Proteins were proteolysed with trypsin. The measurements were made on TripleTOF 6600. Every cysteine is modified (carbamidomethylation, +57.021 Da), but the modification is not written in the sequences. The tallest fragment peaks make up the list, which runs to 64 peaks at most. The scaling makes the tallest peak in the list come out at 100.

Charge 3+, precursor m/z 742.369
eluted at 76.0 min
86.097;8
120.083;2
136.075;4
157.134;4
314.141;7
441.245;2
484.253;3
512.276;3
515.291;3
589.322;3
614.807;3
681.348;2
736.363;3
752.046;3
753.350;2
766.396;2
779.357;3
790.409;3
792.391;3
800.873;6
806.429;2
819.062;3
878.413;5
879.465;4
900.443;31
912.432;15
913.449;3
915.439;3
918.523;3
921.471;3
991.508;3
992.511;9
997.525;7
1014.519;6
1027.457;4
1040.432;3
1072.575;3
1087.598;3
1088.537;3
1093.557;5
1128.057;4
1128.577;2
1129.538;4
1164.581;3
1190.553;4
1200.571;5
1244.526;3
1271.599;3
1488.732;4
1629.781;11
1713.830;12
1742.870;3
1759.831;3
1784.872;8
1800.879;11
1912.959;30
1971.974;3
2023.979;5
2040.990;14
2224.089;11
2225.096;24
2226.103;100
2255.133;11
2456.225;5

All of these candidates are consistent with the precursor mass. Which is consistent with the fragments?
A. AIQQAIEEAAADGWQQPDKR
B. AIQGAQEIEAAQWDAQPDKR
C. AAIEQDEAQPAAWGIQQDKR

The answer is A. b and y ions matched: 12 for A, 4 for B and 0 for C.

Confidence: firm
Annotation:
imm L/I 86.097
a2 157.134
b4 441.245
b5 512.276
y4 515.291
y13^2+ 736.363
y14^2+ 800.873
y8 1014.519
y9 1129.538
y10 1200.571
y11 1271.599
y15 1713.830
y16 1784.872
y18-NH3 2023.979
y18 2040.990
p 2225.096